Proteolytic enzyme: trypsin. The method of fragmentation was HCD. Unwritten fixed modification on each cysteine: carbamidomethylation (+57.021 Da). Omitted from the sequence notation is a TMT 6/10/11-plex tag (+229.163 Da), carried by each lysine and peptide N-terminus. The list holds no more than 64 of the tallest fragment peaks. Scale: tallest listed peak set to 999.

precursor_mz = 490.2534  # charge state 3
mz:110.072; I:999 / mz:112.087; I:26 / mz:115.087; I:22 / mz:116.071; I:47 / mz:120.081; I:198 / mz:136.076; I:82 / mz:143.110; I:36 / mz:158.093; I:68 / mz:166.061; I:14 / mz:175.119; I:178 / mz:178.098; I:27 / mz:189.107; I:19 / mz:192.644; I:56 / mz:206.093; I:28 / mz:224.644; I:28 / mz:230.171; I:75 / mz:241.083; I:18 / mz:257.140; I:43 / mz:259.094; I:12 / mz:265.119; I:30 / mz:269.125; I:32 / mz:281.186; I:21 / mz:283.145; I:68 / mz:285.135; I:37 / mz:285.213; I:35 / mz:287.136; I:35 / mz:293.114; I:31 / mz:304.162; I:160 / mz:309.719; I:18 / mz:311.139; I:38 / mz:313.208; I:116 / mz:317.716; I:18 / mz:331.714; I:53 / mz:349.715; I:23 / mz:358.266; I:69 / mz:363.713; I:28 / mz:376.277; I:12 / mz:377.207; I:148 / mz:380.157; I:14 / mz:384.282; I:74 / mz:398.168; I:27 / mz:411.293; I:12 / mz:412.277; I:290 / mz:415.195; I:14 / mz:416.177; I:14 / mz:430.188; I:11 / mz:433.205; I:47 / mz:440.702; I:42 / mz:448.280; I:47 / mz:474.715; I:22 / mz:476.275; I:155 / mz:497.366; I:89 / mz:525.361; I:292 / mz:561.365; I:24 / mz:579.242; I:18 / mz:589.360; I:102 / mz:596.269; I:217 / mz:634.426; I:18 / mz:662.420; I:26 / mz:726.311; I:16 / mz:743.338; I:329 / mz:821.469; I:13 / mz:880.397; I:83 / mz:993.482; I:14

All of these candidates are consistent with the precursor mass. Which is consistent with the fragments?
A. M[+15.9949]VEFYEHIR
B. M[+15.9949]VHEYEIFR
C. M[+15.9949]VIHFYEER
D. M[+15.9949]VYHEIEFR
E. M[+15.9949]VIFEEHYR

C
b and y ions matched in the spectrum: 4 for A, 4 for B, 12 for C, 4 for D and 7 for E.

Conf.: very strong, 99%
Peak annotations: 110.07 immonium H; 743.34 y(5); 525.36 b(3)-CH4SO; 412.28 b(2)-CH4SO; 596.27 y(4); 120.08 immonium F; 175.12 y(1); 304.16 y(2); 476.28 b(2); 377.21 b(1); 589.36 b(3); 880.40 y(6); 136.08 immonium Y; 230.17 intact tag; 283.15 internal FY-CO; 158.09 y(1)-NH3; 433.21 y(3); 448.28 a(2); 257.14 internal HF-CO; 440.70 y(6)++; 311.14 internal FY; 285.14 internal HF; 287.14 y(2)-NH3; 293.11 internal YE; 265.12 internal YE-CO; 363.71 b(4)++; 112.09 immonium R-NH3; 662.42 b(4)-CH4SO; 561.37 a(3); 579.24 y(4)-NH3; 241.08 internal EE-H2O; 726.31 y(5)-NH3; 993.48 y(7); 416.18 y(3)-NH3; 415.20 y(3)-H2O; 259.09 internal EE